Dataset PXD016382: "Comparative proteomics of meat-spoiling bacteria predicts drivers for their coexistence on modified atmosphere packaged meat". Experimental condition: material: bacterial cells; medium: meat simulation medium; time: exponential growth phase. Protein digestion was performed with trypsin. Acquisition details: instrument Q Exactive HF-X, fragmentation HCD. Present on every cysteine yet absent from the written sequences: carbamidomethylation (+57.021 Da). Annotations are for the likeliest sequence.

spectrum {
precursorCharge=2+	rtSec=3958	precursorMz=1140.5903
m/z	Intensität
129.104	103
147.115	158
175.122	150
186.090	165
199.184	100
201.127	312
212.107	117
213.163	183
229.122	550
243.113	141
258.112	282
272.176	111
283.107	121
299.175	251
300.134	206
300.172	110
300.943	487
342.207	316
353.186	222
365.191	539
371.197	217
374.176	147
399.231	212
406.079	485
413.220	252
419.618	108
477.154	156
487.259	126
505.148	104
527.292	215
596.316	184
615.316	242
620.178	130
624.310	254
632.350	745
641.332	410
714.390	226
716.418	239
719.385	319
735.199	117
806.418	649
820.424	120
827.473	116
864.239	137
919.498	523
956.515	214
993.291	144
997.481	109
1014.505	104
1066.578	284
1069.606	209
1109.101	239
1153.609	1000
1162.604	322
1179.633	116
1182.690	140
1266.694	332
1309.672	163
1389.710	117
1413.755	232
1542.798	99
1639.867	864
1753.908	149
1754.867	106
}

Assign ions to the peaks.
147.115 y1 +K, 365.191 y3 +SM, 632.350 y6 +PAV, 719.385 y7 +S, 806.418 y8 +S, 919.498 y9 +L, 1066.578 y10 +F, 1153.609 y11 +S, 1266.694 y12 +I, 1413.755 y13 +F, 1542.798 y14 +E, 1639.867 y15 +P, 820.424 y15 2+, 1753.908 y16 +N, 229.122 b2 +DI, 342.207 b3 +L, 399.231 b4 +G, 527.292 b5 +Q, 641.332 b6 +N, 1014.505 b9 +PEF, 129.104 y1-H2O, 615.316 y6-NH3, 624.310 b6-NH3, 997.481 b9-NH3, 201.127 a2, 186.090 int(GQ), 212.107 int(NP), 243.113 int(QN), 299.175 int(LGQ), 300.134 int(GQN), 374.176 int(PEF), 413.220 int(LGQN), 487.259 int(PEFI)

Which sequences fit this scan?
DILGQNPEFISFLSSPAVSMK
Estimated probability: 0.90